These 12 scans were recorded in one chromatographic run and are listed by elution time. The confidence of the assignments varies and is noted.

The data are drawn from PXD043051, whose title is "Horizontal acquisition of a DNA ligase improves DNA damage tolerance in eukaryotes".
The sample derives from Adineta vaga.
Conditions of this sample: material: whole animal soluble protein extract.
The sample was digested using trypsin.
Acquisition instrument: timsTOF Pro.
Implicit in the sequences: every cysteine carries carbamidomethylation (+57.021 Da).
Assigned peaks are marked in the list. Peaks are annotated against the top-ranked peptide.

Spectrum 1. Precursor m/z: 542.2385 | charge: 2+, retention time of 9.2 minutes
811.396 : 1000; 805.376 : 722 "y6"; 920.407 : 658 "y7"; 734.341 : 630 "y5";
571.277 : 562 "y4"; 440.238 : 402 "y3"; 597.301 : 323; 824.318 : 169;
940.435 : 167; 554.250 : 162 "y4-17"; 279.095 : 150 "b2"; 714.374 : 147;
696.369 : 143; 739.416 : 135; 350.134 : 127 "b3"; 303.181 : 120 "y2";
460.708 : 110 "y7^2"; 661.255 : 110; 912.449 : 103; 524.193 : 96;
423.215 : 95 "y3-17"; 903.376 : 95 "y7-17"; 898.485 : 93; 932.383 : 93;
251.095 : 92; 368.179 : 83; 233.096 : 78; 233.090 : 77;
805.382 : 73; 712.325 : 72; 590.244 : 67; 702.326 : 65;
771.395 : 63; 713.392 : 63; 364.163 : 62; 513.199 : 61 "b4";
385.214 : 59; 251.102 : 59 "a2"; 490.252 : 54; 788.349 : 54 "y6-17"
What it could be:
#1 YDAYMHQR - secure
Measured neutral mass: 1082.462 Da
Residues whose order the peaks leave open: Q7-R8

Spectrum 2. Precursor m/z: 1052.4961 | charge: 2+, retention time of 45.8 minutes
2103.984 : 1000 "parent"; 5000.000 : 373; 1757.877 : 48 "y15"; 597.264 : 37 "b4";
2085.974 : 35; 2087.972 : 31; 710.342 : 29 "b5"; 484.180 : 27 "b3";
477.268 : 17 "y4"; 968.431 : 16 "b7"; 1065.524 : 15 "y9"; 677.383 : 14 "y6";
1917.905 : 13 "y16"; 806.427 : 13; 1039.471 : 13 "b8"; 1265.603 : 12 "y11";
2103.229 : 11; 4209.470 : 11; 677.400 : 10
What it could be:
#1 WCHLLEEACIDTVDSKK - probable
Measured neutral mass: 2102.978 Da
Residues whose order the peaks leave open: C9-D11, T12-V13, D14-K17

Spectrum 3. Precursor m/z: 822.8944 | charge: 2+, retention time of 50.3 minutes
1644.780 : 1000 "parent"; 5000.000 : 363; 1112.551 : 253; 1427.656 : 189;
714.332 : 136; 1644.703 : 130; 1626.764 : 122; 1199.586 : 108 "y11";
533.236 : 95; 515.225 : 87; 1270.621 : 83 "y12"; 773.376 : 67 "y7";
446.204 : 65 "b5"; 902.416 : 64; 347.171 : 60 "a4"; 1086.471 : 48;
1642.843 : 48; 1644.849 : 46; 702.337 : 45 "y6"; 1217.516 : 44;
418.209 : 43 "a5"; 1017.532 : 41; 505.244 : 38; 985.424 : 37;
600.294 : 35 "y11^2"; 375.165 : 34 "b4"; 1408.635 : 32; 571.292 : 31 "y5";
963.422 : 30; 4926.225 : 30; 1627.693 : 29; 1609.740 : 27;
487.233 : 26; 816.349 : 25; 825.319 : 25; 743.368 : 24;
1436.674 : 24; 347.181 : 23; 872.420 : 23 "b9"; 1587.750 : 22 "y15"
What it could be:
#1 GPGYATPLDAMQNGPR - probable
Measured neutral mass: 1643.774 Da
Residues whose order the peaks leave open: P2-Y4, T6-D9, Q12-R16

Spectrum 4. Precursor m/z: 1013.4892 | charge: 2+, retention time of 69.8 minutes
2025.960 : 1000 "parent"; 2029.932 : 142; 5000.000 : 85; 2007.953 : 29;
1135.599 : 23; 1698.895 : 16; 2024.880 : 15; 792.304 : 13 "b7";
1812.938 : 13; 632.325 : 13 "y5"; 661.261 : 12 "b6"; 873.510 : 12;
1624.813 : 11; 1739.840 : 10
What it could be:
#1 AAQDM(ox)QMIFDKVEDIQK - uncertain
Measured neutral mass: 2024.964 Da

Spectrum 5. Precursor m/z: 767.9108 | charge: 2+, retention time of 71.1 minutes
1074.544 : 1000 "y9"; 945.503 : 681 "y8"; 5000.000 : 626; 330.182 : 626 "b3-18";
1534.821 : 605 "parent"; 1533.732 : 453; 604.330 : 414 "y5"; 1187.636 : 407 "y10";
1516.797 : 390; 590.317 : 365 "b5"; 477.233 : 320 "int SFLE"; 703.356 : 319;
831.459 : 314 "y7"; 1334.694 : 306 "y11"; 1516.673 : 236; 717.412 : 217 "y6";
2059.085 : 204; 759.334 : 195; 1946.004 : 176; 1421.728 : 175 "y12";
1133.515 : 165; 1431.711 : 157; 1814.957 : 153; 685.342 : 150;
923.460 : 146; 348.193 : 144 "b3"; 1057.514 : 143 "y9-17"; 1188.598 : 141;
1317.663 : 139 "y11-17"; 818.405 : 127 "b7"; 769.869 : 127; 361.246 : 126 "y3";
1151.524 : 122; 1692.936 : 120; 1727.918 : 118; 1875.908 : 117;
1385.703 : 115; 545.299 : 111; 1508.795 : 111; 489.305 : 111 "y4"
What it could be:
#1 ISFLENNLDQLTK - secure
Measured neutral mass: 1533.807 Da
Residues whose order the peaks leave open: L11-K13

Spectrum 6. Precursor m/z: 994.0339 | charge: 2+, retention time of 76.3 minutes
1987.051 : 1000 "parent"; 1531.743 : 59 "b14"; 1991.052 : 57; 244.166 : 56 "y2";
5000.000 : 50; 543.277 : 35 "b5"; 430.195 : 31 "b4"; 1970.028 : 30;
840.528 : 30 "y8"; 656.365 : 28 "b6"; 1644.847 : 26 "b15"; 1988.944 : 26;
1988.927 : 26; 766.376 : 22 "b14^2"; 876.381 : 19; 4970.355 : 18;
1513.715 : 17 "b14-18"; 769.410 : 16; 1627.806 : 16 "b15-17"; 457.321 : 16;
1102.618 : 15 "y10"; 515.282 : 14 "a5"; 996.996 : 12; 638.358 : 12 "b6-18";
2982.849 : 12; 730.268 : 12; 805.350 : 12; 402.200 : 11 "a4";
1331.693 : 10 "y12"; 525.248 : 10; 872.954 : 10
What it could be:
#1 SVNELINDFDKANALVPK - probable
Measured neutral mass: 1986.053 Da
Residues whose order the peaks leave open: S1-E4, N7-D8, F9-D10, K11-A14, P17-K18

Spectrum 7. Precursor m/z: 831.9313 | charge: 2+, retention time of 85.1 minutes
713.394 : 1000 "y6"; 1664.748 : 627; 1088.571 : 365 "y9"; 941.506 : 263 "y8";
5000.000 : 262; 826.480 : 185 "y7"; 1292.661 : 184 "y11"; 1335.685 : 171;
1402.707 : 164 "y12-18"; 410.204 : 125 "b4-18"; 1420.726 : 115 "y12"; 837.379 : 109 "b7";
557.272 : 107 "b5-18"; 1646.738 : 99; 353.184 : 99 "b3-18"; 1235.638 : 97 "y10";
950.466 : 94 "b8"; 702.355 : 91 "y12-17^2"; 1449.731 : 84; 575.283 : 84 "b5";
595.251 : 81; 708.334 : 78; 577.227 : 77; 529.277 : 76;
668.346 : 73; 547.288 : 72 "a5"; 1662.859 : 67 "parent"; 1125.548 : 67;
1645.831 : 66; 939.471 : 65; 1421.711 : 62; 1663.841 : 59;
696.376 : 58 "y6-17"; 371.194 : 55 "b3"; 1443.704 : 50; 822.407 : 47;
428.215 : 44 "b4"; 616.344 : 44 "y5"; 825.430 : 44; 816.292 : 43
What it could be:
#1 EIQGFFDIPVDNLR - secure
Measured neutral mass: 1661.848 Da
Residues whose order the peaks leave open: E1-I2, V10-R14
Another precursor seems to contribute: TLNPLWNQDFIFR, charge 2, m/z 832.44; its peaks: y6 825.430, y7 939.471, y8 1125.548, y10 1335.685, y11 1449.731

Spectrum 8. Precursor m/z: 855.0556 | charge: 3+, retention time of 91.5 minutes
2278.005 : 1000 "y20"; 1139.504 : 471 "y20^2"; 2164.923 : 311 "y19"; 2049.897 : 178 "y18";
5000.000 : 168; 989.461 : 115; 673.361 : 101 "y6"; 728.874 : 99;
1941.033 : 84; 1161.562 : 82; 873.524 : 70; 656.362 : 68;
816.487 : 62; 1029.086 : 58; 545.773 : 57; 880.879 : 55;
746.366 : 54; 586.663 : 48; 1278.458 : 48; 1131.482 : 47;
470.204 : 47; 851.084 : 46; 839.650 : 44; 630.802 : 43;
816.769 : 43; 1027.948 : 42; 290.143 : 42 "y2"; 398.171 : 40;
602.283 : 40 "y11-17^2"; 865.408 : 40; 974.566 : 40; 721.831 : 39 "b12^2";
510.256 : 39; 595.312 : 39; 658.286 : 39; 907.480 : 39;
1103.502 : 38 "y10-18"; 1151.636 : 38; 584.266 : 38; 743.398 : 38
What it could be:
#1 VWIDFDQMHGNVMDAMAQAIDR - probable
Measured neutral mass: 2562.145 Da
Residues whose order the peaks leave open: V1-W2, F5-V12, M13-M16, A17-I20, D21-R22

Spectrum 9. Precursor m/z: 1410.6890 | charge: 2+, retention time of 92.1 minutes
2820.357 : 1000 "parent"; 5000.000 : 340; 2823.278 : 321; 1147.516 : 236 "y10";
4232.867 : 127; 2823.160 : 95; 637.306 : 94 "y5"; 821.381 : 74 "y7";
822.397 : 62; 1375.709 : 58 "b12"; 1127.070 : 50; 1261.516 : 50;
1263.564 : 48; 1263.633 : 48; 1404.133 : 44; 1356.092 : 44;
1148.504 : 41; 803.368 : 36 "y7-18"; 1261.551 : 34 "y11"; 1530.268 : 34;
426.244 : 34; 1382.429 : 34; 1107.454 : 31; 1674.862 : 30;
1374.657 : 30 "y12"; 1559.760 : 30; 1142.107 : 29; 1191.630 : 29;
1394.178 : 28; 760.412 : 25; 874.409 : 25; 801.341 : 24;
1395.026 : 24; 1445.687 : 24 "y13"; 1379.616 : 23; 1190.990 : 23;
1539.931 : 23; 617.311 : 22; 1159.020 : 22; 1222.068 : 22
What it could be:
#1 LLEAIECFSQAIALNPDNPSAYNNR - probable
Measured neutral mass: 2819.363 Da
Residues whose order the peaks leave open: L1-I12, P16-N18, P19-S20, A21-R25

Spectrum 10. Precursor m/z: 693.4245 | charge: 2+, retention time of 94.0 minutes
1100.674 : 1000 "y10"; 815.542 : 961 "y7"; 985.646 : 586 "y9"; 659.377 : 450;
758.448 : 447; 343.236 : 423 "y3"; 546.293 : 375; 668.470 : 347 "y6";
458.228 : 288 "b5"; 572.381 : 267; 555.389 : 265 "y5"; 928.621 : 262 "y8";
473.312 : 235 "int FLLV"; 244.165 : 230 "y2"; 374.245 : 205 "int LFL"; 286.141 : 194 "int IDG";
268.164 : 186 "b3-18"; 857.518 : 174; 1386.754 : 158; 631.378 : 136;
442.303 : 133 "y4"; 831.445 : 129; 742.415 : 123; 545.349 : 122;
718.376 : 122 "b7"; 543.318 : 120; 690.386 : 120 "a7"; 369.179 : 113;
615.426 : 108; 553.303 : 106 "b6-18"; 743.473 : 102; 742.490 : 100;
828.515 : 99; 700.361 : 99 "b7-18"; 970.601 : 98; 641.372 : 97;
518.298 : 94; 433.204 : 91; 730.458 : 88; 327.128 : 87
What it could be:
#1 ATIDGLFLLVVPK - secure
Measured neutral mass: 1384.834 Da
Residues whose order the peaks leave open: A1-I3, P12-K13

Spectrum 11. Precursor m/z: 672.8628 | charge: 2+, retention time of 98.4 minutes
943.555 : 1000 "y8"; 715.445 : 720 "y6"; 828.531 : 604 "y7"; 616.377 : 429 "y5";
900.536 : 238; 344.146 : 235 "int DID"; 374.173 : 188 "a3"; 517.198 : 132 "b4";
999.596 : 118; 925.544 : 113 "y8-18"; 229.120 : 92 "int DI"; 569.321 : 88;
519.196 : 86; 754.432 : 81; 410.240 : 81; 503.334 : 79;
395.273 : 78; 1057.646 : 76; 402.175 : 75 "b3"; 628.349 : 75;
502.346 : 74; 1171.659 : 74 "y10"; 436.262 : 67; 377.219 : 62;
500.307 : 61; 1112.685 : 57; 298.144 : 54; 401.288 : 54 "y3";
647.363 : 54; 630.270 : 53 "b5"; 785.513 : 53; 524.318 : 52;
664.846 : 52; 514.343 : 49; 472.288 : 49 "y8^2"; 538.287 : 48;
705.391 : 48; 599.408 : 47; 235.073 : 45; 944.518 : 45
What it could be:
#1 (ac)-MDIDIVNTILR - secure
Measured neutral mass: 1343.711 Da
Residues whose order the peaks leave open: D2-I3, N7-T8, I9-R11

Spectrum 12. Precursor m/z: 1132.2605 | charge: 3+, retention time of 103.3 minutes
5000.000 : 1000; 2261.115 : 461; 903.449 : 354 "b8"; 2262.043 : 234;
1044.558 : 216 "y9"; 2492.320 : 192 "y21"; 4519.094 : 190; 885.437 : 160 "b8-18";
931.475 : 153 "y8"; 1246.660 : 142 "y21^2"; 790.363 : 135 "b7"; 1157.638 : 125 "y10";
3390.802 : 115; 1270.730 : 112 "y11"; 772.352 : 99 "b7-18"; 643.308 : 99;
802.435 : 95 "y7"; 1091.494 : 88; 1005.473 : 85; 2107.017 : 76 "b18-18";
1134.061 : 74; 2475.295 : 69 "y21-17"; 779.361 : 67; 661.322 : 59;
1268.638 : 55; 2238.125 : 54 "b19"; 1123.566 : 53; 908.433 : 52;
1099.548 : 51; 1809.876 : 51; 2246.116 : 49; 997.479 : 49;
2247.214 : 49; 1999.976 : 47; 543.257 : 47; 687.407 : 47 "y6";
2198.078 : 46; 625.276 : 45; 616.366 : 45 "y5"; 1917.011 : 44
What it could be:
#1 EISSPEFLPFLMQYQNSILIIEDAENIIK - probable
Measured neutral mass: 3393.760 Da
Residues whose order the peaks leave open: E1-F7, P9-I18, E25-K29